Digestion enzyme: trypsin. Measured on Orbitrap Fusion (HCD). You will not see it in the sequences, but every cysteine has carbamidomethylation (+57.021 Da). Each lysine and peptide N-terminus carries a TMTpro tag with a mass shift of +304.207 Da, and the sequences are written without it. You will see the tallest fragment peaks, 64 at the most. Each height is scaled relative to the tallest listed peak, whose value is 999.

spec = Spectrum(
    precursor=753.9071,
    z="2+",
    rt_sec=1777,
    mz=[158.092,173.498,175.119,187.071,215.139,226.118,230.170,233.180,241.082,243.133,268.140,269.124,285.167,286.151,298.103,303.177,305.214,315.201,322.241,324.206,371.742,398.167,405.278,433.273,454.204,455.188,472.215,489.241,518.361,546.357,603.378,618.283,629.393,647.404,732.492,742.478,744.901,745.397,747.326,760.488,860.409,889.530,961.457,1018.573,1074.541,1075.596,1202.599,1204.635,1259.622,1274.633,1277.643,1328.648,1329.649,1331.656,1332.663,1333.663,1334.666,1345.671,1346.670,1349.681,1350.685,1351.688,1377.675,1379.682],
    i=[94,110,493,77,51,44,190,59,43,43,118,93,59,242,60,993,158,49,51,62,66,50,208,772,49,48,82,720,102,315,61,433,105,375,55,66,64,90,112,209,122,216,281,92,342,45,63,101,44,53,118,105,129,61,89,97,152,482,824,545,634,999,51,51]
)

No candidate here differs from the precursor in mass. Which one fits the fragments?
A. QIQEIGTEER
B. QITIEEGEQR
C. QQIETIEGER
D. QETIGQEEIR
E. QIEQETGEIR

B. Match counts for b and y ions: 5 for A, 16 for B, 3 for C, 3 for D and 5 for E.

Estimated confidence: 0.99
Peaks accounted for: 158.092 -> y1-NH3 | 175.119 -> y1 | 187.071 -> internal EG | 215.139 -> internal IT | 243.133 -> internal IE | 285.167 -> y2-H2O | 286.151 -> y2-NH3 | 303.177 -> y2 | 305.214 -> cleaved tag | 405.278 -> a1 | 433.273 -> b1 | 472.215 -> y4-NH3 | 489.241 -> y4 | 518.361 -> a2 | 546.357 -> b2 | 618.283 -> y5 | 629.393 -> b3-H2O | 647.404 -> b3 | 732.492 -> a4 | 742.478 -> b4-H2O | 744.901 -> prec-H2O++ | 745.397 -> prec-NH3++ | 747.326 -> y6 | 760.488 -> b4 | 860.409 -> y7 | 889.530 -> b5 | 961.457 -> y8 | 1018.573 -> b6 | 1074.541 -> y9 | 1075.596 -> b7 | 1204.635 -> b8